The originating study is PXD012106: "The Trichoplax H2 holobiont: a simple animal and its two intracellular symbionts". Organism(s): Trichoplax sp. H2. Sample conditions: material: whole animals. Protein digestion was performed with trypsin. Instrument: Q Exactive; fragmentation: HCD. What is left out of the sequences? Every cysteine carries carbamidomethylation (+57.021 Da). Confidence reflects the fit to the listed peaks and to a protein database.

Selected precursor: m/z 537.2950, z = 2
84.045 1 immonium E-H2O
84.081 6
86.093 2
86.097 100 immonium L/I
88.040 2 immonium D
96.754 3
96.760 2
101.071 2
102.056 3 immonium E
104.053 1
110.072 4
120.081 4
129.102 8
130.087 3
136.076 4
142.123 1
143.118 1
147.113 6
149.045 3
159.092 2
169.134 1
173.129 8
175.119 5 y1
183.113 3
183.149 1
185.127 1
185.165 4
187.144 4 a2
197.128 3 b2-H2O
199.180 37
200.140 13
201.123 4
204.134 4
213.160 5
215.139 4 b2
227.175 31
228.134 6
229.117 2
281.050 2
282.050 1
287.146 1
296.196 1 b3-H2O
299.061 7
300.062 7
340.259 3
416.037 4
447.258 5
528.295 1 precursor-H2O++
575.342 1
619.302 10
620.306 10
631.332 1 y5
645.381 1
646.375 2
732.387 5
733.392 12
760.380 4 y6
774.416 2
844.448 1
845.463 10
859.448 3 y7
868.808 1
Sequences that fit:
  LTVEDIVER [95%]
Modified residues: none
Precursor mass error: -0.9 ppm
Bonds covered: 4 of 8
Precursor neutral mass: 1072.575 Da